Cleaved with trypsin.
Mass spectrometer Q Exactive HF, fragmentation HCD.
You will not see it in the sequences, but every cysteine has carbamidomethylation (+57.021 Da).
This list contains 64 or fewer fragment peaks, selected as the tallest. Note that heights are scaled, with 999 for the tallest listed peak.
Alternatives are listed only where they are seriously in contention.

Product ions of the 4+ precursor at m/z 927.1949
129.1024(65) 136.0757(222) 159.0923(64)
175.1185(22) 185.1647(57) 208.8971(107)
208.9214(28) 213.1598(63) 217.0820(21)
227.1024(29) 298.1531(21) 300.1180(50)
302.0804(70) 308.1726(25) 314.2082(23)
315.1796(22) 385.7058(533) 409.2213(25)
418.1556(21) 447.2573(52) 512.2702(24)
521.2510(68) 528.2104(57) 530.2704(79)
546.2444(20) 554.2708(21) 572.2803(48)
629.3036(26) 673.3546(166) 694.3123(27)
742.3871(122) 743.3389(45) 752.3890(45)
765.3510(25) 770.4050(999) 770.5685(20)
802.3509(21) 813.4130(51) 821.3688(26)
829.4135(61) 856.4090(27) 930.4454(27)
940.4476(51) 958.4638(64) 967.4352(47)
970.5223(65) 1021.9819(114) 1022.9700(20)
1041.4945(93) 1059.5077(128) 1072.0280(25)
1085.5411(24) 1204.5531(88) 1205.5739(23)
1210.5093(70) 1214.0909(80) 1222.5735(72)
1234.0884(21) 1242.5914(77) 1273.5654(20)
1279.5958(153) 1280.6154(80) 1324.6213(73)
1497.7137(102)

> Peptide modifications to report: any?
No, there is none to report.

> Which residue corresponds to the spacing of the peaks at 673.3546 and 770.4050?
A residue mass of 97.0528, that of proline (P), matches the observed gap of 97.0504.

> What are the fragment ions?
y7	770.4050
y7 2+	385.7058
Imm-Y	136.0757
y6	673.3546
b12	1279.5958
b10	1059.5077
b7	742.3871
y17 2+	1021.9819
y13	1497.7137
b10-H2O	1041.4945
b11-H2O	1204.5531
y21 2+	1214.0909
y22 2+	1242.5914
b11	1222.5735
b10-H2O 2+	521.2510
y1-H2O	129.1024
y9	970.5223
b9	958.4638
Imm-W	159.0923
b8	829.4135
int(PEWD)	528.2104
y4	447.2573
b9-H2O	940.4476
y14 2+	813.4130
b5	572.2803
y7-H2O	752.3890
int(PE)	227.1024
b6	629.3036
b4	409.2213
b3	308.1726
y10	1085.5411
y21-NH3 2+	1205.5739
int(WK)	315.1796
b5-H2O	554.2708
int(SE)	217.0820
y22-NH3 2+	1234.0884
int(CAW)	418.1556

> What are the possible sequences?
VAHTYGLSETYGPSTVCAWKPEWDSLPPETQAK
Certainty: 0.99
Looks chimeric with: IVTSEIDQCLNEEFR [z=2] - y1 175.1185, b2 213.1598, b3 314.2082, y5 694.3123, y7 967.4352, y9 1210.5093